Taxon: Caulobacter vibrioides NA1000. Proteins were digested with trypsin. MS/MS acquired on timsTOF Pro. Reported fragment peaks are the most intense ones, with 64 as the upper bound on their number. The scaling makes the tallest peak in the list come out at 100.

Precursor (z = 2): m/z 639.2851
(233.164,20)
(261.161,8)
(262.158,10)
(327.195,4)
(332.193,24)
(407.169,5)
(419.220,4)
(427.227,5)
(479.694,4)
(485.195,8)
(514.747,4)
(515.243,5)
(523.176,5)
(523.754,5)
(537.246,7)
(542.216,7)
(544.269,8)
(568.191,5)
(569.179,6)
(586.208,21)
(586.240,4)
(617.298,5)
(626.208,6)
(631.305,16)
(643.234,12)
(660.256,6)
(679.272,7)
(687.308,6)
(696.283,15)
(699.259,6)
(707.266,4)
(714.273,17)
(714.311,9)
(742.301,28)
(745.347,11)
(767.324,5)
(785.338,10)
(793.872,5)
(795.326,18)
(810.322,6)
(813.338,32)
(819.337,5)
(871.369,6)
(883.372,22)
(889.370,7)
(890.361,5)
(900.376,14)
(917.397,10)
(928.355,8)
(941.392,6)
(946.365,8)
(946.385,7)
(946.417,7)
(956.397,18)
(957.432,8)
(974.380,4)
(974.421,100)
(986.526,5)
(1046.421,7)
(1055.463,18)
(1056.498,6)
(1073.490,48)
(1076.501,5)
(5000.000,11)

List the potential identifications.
{"FIAPDSNGDGVAD": "99%"}

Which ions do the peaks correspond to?
233.164 is a2 | 261.161 is b2 | 332.193 is b3 | 544.269 is b5 | 586.208 is PDSNGD internal | 631.305 is b6 | 745.347 is b7 | 785.338 is b8-NH3 | 900.376 is b9-NH3 | 917.397 is b9 | 928.355 is y10-H2O | 946.365 is y10 | 946.417 is a10 | 956.397 is b10-H2O | 974.421 is b10 | 1055.463 is b11-H2O | 1073.490 is b11

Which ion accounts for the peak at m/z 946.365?
The peak at m/z 946.365 is the ion y10, which here means the last 10 residues (PDSNGDGVAD), charge 1+.

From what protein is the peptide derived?
Autotransporter protein (CCNA_00290, A0A0H3C5K7), residues 906 to 918.

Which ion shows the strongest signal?
m/z 974.421 is b10: the first 10 residues (FIAPDSNGDG), charge 1+.

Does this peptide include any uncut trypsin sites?
No.